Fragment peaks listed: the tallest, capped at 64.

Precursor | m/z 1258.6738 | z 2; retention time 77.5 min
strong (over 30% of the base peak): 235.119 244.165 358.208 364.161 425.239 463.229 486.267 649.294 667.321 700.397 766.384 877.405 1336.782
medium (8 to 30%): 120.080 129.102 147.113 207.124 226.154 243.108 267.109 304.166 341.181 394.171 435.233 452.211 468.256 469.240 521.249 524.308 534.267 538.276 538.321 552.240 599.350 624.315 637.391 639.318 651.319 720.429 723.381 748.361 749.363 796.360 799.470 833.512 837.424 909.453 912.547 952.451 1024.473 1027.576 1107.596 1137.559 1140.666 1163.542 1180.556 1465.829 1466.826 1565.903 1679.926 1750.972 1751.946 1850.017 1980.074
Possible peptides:
1. [+43.0058]-LFPHEVADVEPVLDLVTIQNPK 0.99
Modifications: carbamylation on the N-terminus | Elemental formula: C115H182N28O35 | Calculated monoisotopic mass: 2515.3322 Da | Mass error: +0.3 ppm | Bond coverage: 18 of 21 | Order not shown by the fragments: L1-F2, P3-H4, P11-V12
Fragment annotation:
m/z 235.119: int PH
m/z 364.161: int PHE
m/z 244.165: y2
m/z 1336.782: y12
m/z 425.239: int VEPV
m/z 700.397: y6
m/z 486.267: y4
m/z 667.321: b5
m/z 358.208: y3
m/z 649.294: int PHEVAD
m/z 766.384: b6
m/z 463.229: int PHEV
m/z 207.124: int PH-28
m/z 304.166: b2
m/z 538.321: int PVLDL
m/z 1750.972: y16
m/z 1180.556: b10
m/z 599.350: y5
m/z 637.391: int PVLDLV
m/z 1466.826: y13 13C
m/z 129.102: a1
m/z 912.547: y8
m/z 534.267: int PHEVA
m/z 538.276: b4
m/z 1465.829: y13
m/z 837.424: b7
m/z 469.240: y4-17
m/z 1679.926: y15
m/z 226.154: y2-18
m/z 952.451: b8
m/z 120.080: imm. F
m/z 267.109: int HE
m/z 799.470: y7
m/z 1850.017: y17
m/z 243.108: int QN
m/z 468.256: y4-18
m/z 341.181: y3-17
m/z 1140.666: y10
m/z 1027.576: y9
m/z 147.113: y1

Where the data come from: Species sampled: Homo sapiens. Digestion enzyme: trypsin. These are HCD spectra.